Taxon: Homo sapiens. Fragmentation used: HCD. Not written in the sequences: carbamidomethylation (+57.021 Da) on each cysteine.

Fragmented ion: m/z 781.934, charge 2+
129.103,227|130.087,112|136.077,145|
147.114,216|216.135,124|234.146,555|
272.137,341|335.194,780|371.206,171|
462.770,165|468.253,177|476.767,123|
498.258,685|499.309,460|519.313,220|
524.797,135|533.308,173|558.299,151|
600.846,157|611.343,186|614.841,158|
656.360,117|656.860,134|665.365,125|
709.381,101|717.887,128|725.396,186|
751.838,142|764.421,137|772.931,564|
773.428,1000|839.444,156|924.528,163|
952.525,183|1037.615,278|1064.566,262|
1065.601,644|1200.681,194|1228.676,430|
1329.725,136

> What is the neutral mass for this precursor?
With 1.00728 as the proton mass, (m/z − 1.00728) × 2 = 1561.853 Da.

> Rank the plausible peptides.
1) RDVKPENLLYTSK, near certain, 99%

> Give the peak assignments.
m/z 129.103: y1-H2O
m/z 130.087: y1-NH3
m/z 136.077: imm(Y)
m/z 147.114: y1
m/z 216.135: y2-H2O
m/z 234.146: y2
m/z 272.137: b2
m/z 335.194: y3
m/z 371.206: b3
m/z 468.253: b8-NH3^2
m/z 476.767: b8^2
m/z 498.258: y4
m/z 524.797: b9-NH3^2
m/z 533.308: b9^2
m/z 611.343: y5
m/z 614.841: b10^2
m/z 656.360: b11-H2O^2
m/z 656.860: b11-H2O^2 isotope
m/z 665.365: b11^2
m/z 725.396: b6
m/z 772.931: p-H2O^2
m/z 773.428: p-NH3^2
m/z 839.444: b7
m/z 924.528: a8
m/z 952.525: b8
m/z 1037.615: a9
m/z 1064.566: y9
m/z 1065.601: b9
m/z 1200.681: a10
m/z 1228.676: b10
m/z 1329.725: b11

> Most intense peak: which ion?
m/z 773.428 corresponds to p-NH3^2, i.e. the whole peptide after loss of ammonia.

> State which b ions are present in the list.
b2, b3, b6, b7, b8, b9, b10 and b11.